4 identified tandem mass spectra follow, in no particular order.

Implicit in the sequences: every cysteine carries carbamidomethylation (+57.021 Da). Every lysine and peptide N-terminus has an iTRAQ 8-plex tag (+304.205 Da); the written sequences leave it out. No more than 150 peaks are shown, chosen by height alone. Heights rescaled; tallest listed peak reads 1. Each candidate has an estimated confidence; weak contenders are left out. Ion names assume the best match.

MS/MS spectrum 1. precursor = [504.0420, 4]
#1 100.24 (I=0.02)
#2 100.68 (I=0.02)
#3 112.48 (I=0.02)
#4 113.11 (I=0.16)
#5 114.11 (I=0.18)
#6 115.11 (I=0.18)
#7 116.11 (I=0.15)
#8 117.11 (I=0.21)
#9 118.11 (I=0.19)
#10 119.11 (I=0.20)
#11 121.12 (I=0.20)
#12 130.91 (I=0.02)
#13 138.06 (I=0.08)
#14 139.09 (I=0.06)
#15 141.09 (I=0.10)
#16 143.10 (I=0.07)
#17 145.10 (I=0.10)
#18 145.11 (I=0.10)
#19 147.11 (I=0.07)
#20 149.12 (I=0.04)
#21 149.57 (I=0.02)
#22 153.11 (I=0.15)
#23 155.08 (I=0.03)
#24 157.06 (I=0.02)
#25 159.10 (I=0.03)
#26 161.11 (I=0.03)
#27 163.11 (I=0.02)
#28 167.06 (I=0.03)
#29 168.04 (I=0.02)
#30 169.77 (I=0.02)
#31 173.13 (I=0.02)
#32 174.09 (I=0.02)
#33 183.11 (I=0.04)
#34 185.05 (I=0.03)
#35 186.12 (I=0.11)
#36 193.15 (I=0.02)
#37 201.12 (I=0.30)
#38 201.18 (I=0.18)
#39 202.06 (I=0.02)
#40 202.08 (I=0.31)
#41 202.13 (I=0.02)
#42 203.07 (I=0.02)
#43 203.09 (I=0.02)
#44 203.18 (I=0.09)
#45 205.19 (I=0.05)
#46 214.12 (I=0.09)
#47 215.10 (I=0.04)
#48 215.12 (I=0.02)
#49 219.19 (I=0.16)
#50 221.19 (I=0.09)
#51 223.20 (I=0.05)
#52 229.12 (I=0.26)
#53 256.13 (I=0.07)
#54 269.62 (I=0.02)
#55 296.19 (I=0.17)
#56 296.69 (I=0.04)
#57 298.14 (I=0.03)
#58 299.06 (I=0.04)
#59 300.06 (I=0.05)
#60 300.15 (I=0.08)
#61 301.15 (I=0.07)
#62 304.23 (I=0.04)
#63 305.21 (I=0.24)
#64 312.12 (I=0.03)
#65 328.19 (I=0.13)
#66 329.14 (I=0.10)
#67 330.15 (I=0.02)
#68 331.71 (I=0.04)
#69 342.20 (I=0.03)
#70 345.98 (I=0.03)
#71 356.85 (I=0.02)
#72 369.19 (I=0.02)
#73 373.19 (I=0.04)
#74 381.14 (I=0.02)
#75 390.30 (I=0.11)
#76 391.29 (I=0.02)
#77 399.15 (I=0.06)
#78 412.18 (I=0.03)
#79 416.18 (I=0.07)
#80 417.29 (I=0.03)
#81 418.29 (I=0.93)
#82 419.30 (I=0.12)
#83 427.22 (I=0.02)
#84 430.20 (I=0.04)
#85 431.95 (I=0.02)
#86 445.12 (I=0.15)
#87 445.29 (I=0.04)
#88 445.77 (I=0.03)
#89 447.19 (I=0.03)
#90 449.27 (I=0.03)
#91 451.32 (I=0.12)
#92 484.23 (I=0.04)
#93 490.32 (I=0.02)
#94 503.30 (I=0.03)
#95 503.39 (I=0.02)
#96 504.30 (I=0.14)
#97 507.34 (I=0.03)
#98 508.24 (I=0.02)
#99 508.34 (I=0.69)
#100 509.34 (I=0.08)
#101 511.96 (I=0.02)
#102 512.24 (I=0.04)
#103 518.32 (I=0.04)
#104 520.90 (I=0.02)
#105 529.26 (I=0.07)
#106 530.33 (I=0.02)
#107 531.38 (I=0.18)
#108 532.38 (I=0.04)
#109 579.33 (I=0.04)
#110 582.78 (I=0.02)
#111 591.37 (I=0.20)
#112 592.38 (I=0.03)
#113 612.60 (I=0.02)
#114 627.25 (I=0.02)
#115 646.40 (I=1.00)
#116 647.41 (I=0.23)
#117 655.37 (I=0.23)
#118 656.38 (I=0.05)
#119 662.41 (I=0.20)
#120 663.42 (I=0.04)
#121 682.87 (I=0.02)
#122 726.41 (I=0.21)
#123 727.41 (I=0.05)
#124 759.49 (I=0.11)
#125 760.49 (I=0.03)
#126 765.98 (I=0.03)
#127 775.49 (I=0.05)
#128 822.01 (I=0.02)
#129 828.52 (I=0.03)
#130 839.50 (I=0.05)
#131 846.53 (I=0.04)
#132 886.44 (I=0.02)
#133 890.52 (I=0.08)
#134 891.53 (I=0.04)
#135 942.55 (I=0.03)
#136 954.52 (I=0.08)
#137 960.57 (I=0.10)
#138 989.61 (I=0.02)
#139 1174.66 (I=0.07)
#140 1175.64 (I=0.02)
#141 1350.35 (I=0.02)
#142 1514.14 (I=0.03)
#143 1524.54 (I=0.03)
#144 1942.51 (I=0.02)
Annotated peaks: y1 +K (451.32), y2 +G (508.34), y3 +M[+15.9949] (655.37), y3²⁺ (328.19), y4 +A (726.41), y6 +DL (954.52), b1 +I (418.29), b2 +L (531.38), b3 +D (646.40), b4 +I (759.49), b5 +S (846.53), b6 +N (960.57), b8 +VD (1174.66), y3-CH4SO (591.37), y3-CH4SO²⁺ (296.19), y4-CH4SO (662.41), y5-CH4SO (775.49), y6-CH4SO (890.52), b6-H2O (942.55), a1 (390.30), internal IS-CO (173.13), internal SN-CO (174.09), internal IS-H2O (183.11), internal NV-CO (186.12), internal IS (201.12), internal SN (202.08), internal NV (214.12), internal VD (215.10), internal LD (229.12), internal DLA (300.15), internal SNV (301.15), internal NVD (329.14), internal LDI (342.20), internal SNVD (416.18), internal DISN (430.20), internal DLAM[+15.9949] (447.19), cleaved tag (305.21), tag reporter (113.11), tag reporter (114.11), tag reporter (115.11), tag reporter (116.11), tag reporter (117.11), tag reporter (118.11), tag reporter (119.11), tag reporter (121.12), internal SN iso1 (203.09), internal NV iso1 (215.12), y3-CH4SO²⁺ iso1 (296.69), internal NVD iso1 (330.15), b1 iso1 (419.30), y2 iso1 (509.34), b2 iso1 (532.38), y3-CH4SO iso1 (592.38), b3 iso1 (647.41), y3 iso1 (656.38), y4-CH4SO iso1 (663.42), y4 iso1 (727.41), b4 iso1 (760.49), y6-CH4SO iso1 (891.53), b8 iso1 (1175.64)
Sequences that fit:
  ILDISNVDLAM[+15.9949]GK (prob. 99%)
Mass error: -2.4 ppm
Share of listed intensity explained: 71%
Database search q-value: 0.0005

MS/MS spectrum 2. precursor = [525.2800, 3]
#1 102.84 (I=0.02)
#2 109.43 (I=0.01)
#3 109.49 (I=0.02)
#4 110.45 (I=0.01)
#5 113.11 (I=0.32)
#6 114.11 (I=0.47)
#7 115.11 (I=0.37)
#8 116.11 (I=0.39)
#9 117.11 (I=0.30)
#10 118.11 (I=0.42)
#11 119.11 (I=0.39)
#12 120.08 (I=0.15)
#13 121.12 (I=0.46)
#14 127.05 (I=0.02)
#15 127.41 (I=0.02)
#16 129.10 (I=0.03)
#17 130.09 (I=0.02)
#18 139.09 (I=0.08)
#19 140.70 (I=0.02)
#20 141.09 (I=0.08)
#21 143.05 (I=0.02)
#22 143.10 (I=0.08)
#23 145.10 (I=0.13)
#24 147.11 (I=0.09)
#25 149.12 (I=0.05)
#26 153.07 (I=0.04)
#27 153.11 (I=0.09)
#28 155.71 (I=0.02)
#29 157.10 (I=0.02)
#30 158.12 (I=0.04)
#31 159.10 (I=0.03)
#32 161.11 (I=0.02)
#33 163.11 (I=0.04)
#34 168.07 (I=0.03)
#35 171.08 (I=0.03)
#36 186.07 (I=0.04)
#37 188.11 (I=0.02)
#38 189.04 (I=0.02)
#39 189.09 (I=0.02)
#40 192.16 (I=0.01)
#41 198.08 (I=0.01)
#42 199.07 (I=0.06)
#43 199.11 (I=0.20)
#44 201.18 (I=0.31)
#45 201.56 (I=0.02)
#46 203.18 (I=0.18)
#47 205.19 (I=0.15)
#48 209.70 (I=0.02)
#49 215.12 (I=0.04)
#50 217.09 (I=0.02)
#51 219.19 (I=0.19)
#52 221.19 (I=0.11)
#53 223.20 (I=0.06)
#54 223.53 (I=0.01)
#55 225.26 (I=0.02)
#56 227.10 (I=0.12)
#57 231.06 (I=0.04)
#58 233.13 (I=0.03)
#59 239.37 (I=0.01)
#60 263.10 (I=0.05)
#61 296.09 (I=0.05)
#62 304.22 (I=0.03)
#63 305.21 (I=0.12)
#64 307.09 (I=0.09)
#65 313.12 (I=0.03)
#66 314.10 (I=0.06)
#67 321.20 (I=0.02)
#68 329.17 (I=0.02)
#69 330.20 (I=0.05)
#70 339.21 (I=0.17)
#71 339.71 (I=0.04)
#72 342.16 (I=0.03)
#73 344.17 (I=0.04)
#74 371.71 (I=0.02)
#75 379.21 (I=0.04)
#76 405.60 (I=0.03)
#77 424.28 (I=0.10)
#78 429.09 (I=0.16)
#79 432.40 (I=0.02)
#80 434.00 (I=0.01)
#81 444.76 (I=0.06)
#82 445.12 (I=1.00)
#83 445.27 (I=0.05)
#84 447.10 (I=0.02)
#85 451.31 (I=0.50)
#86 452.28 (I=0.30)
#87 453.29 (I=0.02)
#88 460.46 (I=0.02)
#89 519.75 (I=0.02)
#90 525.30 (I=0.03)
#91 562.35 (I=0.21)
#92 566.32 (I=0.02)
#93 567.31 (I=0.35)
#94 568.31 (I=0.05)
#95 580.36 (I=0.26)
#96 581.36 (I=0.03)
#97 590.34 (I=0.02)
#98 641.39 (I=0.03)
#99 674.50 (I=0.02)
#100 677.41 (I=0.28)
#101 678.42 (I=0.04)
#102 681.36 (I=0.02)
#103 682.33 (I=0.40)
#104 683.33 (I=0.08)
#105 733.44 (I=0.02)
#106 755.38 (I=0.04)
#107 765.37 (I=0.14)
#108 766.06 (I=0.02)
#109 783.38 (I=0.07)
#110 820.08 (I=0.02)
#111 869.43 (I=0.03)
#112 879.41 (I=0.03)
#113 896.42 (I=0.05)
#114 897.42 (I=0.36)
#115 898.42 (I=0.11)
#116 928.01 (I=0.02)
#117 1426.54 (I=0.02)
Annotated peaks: y1 +K (451.31), y2 +E (580.36), y3 +P (677.41), y3²⁺ (339.21), b1 +F (452.28), b2 +D (567.31), b3 +D (682.33), b4 +T (783.38), b5 +N (897.42), y2-H2O (562.35), y3-H2O²⁺ (330.20), b4-H2O (765.37), b5-H2O (879.41), a1 (424.28), a4 (755.38), a5 (869.43), cleaved tag (305.21), tag reporter (113.11), tag reporter (114.11), tag reporter (115.11), tag reporter (116.11), tag reporter (117.11), tag reporter (118.11), tag reporter (119.11), tag reporter (121.12), y3²⁺ iso1 (339.71), b1 iso1 (453.29), b2 iso1 (568.31), y2 iso1 (581.36), y3 iso1 (678.42), b3 iso1 (683.33), b5 iso1 (898.42)
Sequences that fit:
  FDDTNPEK (prob. 99%)
Mass error: -4.0 ppm
Share of listed intensity explained: 58%
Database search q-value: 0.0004

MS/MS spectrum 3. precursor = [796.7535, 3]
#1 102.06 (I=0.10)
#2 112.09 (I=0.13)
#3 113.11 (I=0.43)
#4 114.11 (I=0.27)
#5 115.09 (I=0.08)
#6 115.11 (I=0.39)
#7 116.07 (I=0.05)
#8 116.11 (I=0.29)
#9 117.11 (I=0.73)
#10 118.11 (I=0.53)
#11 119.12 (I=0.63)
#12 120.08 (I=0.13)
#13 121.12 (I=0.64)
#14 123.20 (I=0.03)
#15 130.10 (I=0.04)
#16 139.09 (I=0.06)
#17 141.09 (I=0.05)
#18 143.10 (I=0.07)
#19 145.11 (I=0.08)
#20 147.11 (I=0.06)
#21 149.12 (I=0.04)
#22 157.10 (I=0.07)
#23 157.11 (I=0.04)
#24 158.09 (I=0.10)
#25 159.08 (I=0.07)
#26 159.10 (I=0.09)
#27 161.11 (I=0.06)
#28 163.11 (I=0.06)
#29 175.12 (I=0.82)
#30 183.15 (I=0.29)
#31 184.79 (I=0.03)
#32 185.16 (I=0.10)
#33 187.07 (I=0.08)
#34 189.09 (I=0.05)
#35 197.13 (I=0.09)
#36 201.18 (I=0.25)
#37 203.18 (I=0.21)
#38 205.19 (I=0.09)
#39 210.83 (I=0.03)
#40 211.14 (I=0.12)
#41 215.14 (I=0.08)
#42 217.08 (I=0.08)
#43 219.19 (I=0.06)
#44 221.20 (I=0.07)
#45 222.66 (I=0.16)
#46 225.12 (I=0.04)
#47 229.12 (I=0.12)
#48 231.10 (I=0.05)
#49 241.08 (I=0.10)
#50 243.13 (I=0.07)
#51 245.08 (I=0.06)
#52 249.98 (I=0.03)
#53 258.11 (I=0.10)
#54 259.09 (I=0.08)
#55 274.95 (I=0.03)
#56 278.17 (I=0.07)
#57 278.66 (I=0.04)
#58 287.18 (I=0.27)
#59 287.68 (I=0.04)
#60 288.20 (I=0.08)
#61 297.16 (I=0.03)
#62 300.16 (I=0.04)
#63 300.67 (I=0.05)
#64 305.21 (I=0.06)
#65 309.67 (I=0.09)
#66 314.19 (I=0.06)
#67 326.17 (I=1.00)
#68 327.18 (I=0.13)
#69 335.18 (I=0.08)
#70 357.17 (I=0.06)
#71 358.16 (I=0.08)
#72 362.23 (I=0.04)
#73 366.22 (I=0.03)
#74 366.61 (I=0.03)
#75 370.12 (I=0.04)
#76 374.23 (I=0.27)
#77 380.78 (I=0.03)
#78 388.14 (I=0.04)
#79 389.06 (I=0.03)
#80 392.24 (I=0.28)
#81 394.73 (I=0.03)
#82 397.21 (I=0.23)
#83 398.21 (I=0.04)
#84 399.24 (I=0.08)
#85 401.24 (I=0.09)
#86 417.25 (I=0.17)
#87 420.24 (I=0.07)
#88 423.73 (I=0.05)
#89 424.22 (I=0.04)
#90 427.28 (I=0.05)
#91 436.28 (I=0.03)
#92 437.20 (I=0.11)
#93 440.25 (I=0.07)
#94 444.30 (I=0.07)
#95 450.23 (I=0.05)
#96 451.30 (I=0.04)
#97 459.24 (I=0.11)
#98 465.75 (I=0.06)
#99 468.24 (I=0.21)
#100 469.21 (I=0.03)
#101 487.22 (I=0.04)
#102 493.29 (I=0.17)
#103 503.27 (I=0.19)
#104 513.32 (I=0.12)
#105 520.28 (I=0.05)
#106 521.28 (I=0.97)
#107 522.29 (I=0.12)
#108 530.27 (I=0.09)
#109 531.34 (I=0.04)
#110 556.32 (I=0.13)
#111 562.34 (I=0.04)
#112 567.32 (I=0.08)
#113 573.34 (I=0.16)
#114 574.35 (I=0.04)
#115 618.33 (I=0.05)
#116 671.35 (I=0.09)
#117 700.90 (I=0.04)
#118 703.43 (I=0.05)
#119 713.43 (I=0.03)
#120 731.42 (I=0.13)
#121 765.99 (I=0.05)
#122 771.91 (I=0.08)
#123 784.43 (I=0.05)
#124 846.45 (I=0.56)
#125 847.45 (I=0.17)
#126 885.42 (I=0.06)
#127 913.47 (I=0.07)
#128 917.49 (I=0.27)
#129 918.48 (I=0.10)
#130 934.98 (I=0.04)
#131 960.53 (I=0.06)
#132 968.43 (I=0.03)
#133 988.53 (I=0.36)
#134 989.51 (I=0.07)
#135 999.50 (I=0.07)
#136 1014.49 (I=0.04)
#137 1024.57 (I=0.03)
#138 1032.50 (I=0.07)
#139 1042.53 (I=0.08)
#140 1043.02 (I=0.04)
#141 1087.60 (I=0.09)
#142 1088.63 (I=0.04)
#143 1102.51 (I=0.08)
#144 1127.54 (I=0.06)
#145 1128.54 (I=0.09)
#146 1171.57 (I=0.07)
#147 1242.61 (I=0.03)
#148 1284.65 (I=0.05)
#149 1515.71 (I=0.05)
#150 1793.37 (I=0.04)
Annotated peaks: y1 +R (175.12), y3 +LR (444.30), y3²⁺ (222.66), y4 +E (573.34), y4²⁺ (287.18), y6²⁺ +LD (401.24), y7²⁺ +E (465.75), y8²⁺ +E (530.27), y13²⁺ (771.91), b1 +S (392.24), b2 +E (521.28), b3 +P (618.33), b4 +L (731.42), b5 +D (846.45), b6 +A (917.49), b7 +A (988.53), b8 +V (1087.60), y1-H2O (157.11), y1-NH3 (158.09), y2-NH3 (314.19), y3-NH3 (427.28), y4-NH3 (556.32), y4-H2O²⁺ (278.17), y4-NH3²⁺ (278.66), y5-NH3 (671.35), y6-NH3 (784.43), y7-NH3 (913.47), y8-NH3 (1042.53), y9-NH3 (1171.57), y10-NH3 (1284.65), b2-H2O (503.27), a2 (493.29), a4 (703.43), a7 (960.53), internal DA-CO (159.08), internal PL-CO (183.15), internal DA (187.07), internal PL (211.14), internal IE-CO (215.14), internal DE-CO (217.08), internal IE-H2O (225.12), internal LD (229.12), internal EE-CO (231.10), internal EE-H2O (241.08), internal IE (243.13), internal DE (245.08), internal DAA (258.11), internal EE (259.09), internal LDA (300.16), internal PLD (326.17), internal DAAV (357.17), internal ELD (358.16), internal EEE-H2O (370.12), internal EEE (388.14), internal PLDA (397.21), internal ELR (399.24), internal PLDAA (468.24), internal PLDAAV (567.32), imm. E (102.06), imm. R-NH3 (112.09), cleaved tag (305.21), tag reporter (113.11), tag reporter (114.11), tag reporter (115.11), tag reporter (116.11), tag reporter (117.11), tag reporter (118.11), tag reporter (119.12), tag reporter (121.12), y4²⁺ iso1 (287.68), internal PLD iso1 (327.18), internal PLDA iso1 (398.21), b2 iso1 (522.29), y4 iso1 (574.35), b5 iso1 (847.45), b6 iso1 (918.48), b7 iso1 (989.51)
Sequences that fit:
  SEPLDAAVIEEELDELRR (prob. 99%)
Mass error: -4.2 ppm
Share of listed intensity explained: 75%
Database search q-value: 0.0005

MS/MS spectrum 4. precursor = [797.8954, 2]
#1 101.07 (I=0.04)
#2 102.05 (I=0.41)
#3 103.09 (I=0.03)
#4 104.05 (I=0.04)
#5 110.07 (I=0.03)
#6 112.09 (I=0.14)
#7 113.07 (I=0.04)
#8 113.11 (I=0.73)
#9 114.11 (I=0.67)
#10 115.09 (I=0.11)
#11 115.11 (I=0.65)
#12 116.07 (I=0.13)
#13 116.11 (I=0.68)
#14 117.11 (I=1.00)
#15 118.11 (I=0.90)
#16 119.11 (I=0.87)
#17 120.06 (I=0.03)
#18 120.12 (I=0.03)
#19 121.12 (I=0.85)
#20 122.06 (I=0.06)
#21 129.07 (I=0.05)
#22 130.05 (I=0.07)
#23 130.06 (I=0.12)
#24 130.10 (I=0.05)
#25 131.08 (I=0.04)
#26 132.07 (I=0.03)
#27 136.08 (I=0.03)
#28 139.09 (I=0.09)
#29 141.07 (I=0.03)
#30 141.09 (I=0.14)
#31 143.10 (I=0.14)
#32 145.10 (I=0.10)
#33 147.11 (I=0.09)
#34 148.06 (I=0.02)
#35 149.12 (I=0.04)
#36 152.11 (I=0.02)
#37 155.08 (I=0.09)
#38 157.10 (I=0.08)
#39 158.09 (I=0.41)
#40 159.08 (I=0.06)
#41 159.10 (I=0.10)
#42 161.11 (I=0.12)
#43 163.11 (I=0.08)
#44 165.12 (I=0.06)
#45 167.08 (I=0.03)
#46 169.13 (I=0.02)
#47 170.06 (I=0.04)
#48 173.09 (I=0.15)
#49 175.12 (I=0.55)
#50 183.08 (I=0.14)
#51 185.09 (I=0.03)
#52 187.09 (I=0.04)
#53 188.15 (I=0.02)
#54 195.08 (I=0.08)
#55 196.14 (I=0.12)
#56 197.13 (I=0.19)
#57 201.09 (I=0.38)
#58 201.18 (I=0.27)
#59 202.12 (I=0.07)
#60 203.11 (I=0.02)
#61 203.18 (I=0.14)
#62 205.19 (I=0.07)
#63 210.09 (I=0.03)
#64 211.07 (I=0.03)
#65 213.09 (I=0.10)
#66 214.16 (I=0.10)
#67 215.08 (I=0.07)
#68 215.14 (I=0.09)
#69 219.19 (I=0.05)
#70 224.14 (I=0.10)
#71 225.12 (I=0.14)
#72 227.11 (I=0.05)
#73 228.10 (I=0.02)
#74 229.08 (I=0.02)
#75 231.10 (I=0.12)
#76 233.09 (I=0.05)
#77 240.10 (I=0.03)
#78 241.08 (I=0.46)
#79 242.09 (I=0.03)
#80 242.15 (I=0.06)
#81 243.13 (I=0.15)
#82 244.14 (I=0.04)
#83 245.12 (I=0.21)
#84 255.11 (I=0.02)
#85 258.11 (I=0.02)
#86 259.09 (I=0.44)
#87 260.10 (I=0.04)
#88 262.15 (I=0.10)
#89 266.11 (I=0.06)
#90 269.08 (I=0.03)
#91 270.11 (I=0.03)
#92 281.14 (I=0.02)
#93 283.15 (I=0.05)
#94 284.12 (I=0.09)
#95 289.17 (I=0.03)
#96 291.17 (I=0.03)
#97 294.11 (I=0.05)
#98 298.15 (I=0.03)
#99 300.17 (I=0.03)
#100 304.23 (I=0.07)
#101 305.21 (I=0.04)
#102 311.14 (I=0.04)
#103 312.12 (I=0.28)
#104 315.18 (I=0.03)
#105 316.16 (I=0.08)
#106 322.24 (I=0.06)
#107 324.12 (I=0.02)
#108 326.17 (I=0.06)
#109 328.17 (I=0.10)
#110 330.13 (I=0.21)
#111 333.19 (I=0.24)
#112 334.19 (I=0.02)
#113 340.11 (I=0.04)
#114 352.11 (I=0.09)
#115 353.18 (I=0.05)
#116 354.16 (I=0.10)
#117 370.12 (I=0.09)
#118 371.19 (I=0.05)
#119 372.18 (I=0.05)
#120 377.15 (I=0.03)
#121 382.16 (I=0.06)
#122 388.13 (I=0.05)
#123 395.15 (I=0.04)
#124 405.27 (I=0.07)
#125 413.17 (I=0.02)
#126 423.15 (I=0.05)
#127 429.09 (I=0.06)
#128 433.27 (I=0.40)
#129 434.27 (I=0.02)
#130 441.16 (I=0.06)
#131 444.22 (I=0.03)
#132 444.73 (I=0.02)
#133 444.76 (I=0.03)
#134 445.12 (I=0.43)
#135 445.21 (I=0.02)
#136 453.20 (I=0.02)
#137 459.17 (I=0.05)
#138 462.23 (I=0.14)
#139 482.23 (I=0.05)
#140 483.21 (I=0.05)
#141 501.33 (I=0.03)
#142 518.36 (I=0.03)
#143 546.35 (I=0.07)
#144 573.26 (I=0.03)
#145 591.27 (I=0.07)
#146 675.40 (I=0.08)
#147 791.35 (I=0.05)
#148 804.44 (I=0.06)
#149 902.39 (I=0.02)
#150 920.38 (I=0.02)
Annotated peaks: y1 +R (175.12), y2 +S (262.15), y3 +A (333.19), y4 +E (462.23), y5 +E (591.27), y7 +AE (791.35), y8 +E (920.38), b1 +Q (433.27), b2 +L (546.35), b3 +E (675.40), b4 +E (804.44), y1-NH3 (158.09), y2-H2O (244.14), y2-NH3 (245.12), y3-H2O (315.18), y3-NH3 (316.16), y4-H2O (444.22), y5-H2O (573.26), y8-H2O (902.39), a1 (405.27), a2 (518.36), internal EEA-H2O (312.12), internal EEA (330.13), internal LEE-H2O (354.16), internal EEE-H2O (370.12), internal LEE (372.18), internal EEE (388.13), internal EEAE (459.17), imm. Q (101.07), imm. E (102.05), imm. R-NH3 (112.09), cleaved tag (305.21), tag reporter (113.11), tag reporter (114.11), tag reporter (115.11), tag reporter (116.11), tag reporter (117.11), tag reporter (118.11), tag reporter (119.11), tag reporter (120.12), tag reporter (121.12), y3 iso1 (334.19), b1 iso1 (434.27)
Sequences that fit:
  QLEEAEEEASR (prob. 99%)
Mass error: -1.7 ppm
Share of listed intensity explained: 57%
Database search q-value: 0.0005

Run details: In terms of species, the sample is from Rattus rattus. The sample was digested using trypsin. Spectra were acquired by HCD fragmentation; the instrument was LTQ Orbitrap Velos.